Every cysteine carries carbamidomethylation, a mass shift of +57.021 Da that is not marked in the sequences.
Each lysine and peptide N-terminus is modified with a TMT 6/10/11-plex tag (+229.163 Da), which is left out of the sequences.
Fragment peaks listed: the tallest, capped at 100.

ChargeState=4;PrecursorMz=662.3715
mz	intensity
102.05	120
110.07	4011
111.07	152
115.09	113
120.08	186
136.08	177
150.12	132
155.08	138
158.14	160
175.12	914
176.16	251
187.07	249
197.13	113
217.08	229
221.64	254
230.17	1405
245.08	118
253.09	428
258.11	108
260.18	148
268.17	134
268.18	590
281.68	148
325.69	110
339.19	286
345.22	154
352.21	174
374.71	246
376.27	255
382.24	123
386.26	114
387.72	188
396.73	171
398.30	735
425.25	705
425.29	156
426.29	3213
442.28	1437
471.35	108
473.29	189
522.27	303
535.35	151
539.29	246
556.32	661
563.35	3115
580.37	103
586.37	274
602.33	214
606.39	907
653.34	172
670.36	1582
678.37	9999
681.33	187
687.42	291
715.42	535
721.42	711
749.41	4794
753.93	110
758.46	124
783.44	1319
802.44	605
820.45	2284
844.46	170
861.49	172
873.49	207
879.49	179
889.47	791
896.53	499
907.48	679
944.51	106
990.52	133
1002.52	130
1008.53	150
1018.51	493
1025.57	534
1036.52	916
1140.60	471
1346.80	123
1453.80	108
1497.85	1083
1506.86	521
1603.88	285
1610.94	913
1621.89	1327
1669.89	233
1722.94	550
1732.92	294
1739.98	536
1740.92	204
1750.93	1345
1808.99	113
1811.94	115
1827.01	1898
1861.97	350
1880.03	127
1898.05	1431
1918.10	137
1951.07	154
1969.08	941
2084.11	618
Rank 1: PVHDAASELKDEIINNPGLR
Conf.: 0.99
PTMs: only the fixed ones | Chemical formula: C110[13C]8H194N30[15N]2O36 | Intensity explained: 88% | From protein: Gamma-glutamyltransferase (NEMVEDRAFT_v1g202733, A7RVG4)
What each peak is:
immonium E	102.05
immonium H	110.07
internal PG	155.08
y1	175.12
internal DA	187.07
internal SE	217.08
y4(2+)	221.64
whole tag	230.17
internal DE	245.08
internal HD	253.09
internal DAA	258.11
internal PGL	268.17
y3	345.22
a2	398.30
y4-17	425.25
b2	426.29
y4	442.28
internal LK	471.35
internal KD	473.29
a3	535.35
y5-17	539.29
y5	556.32
b3	563.35
internal LKD	586.37
internal KDE	602.33
y6-17	653.34
y6	670.36
b4	678.37
internal SELK	687.42
internal ELKD	715.42
a5	721.42
b5	749.41
b10(2+)	753.93
y7	783.44
b6-18	802.44
b6	820.45
y13-18(2+)	861.49
a7	879.49
b7-18	889.47
y8	896.53
b7	907.48
a8	1008.53
b8-18	1018.51
y9	1025.57
b8	1036.52
y10	1140.60
y11	1497.85
b10	1506.86
b11-18	1603.88
y12	1610.94
b11	1621.89
y13-17	1722.94
b12-18	1732.92
y13	1739.98
b12	1750.93
y14-18	1808.99
y14	1827.01
y15-18	1880.03
y15	1898.05
y16-18	1951.07
y16	1969.08
y17	2084.11

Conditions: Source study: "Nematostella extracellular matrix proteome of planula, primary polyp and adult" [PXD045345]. Sample species: Nematostella vectensis. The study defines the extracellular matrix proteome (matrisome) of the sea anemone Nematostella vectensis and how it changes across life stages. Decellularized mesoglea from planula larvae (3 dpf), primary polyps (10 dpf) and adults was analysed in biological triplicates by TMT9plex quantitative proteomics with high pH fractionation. Sample details: material: decellularized mesoglea (extracellular matrix). Digestion was done with trypsin. Instrument for these spectra: Q Exactive.